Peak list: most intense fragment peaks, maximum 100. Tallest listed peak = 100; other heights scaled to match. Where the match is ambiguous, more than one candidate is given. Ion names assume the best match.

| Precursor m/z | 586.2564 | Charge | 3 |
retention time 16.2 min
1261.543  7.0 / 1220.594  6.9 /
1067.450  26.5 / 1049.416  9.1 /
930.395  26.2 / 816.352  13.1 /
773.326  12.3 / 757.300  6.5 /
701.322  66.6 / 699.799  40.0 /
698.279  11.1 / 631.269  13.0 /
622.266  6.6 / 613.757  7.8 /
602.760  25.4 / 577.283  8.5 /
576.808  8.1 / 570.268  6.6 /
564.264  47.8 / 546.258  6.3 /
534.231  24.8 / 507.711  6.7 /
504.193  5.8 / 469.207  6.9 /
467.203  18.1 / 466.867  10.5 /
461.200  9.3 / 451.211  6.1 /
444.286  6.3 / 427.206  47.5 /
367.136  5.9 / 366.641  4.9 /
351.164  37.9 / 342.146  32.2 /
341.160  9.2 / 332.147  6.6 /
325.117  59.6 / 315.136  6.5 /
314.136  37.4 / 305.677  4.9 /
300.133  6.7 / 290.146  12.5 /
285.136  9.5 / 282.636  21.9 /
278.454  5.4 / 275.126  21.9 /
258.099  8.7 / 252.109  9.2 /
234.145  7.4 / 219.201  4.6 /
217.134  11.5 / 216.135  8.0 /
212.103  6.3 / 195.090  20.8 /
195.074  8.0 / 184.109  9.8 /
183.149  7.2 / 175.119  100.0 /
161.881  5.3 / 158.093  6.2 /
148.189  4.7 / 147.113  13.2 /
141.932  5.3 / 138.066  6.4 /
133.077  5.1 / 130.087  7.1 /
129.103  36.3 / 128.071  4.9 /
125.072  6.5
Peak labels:
mz,ion
175.119,y1
290.146,y2
427.206,y3
564.264,y4
282.636,y4(2+)
701.322,y5
351.164,y5(2+)
816.352,y6
930.395,y7
1067.450,y8
534.231,y8(2+)
602.760,y9(2+)
1261.543,y10
631.269,y10(2+)
699.799,y11(2+)
466.867,y11(3+)
212.103,b2
158.093,y1-17
546.258,y4-18
622.266,y10-18(2+)
195.074,b2-17
341.160,b3-18
342.146,b3-17
184.109,a2
195.090,internal HG
252.109,internal HN
275.126,internal HH
285.136,internal FH
332.147,internal HGH
367.136,internal HND
469.207,internal HGHH
504.193,internal HHND
Likeliest peptide: NPFHGHHNDHHHDR
Est. probability: 99%
Modified residues: none | Precursor error: -0.1 ppm | Explained intensity: 64% | Bond coverage: 12 of 13 | From protein: Serine/threonine-protein kinase HRK1 (HRK1, Q08732) | Stretches of unproven order: N1-P2

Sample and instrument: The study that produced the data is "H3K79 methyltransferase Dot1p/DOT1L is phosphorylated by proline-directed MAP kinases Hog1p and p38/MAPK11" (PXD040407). Sample species: Saccharomyces cerevisiae. Conditions of this sample: material: purified Dot1p protein (gel band). Peptides were produced with trypsin as the protease. Mass spectrometer: Q Exactive HF.